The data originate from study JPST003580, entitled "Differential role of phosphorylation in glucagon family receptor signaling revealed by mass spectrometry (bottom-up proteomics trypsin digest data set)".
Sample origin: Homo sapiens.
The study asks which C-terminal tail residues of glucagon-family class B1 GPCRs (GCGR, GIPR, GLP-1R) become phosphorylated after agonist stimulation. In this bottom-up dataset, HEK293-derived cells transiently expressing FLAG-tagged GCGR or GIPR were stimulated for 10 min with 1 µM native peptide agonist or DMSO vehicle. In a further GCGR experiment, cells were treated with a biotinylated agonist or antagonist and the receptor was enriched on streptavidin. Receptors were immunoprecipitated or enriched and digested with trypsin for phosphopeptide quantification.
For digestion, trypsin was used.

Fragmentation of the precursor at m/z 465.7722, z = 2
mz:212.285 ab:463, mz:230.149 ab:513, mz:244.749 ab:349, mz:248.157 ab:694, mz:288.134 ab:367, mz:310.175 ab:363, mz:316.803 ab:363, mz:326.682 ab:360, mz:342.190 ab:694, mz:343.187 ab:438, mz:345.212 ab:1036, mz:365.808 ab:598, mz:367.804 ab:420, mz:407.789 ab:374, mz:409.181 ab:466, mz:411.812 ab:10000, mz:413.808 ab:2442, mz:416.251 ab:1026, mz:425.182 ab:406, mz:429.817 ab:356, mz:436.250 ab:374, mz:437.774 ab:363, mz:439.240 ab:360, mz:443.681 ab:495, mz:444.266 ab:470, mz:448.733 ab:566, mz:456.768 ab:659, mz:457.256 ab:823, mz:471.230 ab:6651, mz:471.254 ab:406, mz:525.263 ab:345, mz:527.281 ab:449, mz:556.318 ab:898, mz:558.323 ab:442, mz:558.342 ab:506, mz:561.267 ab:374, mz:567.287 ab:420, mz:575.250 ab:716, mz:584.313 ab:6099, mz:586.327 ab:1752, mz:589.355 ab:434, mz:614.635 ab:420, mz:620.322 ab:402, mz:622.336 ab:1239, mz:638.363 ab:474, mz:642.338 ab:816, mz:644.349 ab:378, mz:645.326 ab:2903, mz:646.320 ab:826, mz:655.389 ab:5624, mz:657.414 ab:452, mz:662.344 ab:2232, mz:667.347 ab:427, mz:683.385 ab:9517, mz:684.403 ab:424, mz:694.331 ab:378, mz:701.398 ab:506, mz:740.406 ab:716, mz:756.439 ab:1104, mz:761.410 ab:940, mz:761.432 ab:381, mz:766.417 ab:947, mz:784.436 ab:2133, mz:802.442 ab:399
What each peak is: 248.16: y(2) +TK, 589.36: y(5) +ELV, 342.19: b(2) +[Carbamidomethyl]-RQ, 471.23: b(3) +E, 584.31: b(4) +L, 683.39: b(5) +V, 784.44: b(6) +T, 230.15: y(2)-H2O, 567.29: b(4)-NH3, 766.42: b(6)-H2O, 556.32: a(4), 655.39: a(5), 756.44: a(6), 456.77: p-H2O++, 457.26: p-NH3++
Putative IDs:
1. [Carbamidomethyl]-RQELVTK (outside chance, 25%)